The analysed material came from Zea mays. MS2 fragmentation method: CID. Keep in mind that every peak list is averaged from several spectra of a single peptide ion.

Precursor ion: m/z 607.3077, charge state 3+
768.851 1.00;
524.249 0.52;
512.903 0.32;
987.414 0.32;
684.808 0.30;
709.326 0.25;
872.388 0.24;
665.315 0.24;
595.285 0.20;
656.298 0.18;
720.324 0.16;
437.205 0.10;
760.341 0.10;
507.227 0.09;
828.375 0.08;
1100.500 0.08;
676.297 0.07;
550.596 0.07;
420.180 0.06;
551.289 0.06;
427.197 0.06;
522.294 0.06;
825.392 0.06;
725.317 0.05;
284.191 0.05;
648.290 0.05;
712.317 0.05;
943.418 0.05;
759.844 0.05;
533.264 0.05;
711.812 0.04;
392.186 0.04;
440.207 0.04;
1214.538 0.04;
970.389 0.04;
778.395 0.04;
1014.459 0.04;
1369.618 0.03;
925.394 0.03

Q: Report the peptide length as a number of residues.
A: A total of 17 residues.

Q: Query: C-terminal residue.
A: Arginine, R.

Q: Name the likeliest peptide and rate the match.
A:
#1 GIIPAGPNIDYNAPHDR (prob. 99%)

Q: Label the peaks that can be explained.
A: 284.191 b3, 427.197 y3, 437.205 internal-PAGPN, 440.207 internal-PNID, 507.227 y4-NH3, 512.903 y14+++, 524.249 y4, 550.596 y15+++, 595.285 y5, 656.298 y11++, 676.297 y12-NH3++, 684.808 y12++, 709.326 y6, 711.812 y13-NH3++, 712.317 y13-NH3++ iso1, 720.324 y13++, 759.844 y14-H2O++, 760.341 y14-NH3++, 768.851 y14++, 825.392 y15++, 872.388 y7, 970.389 y8-NH3, 987.414 y8, 1100.500 y9, 1214.538 y10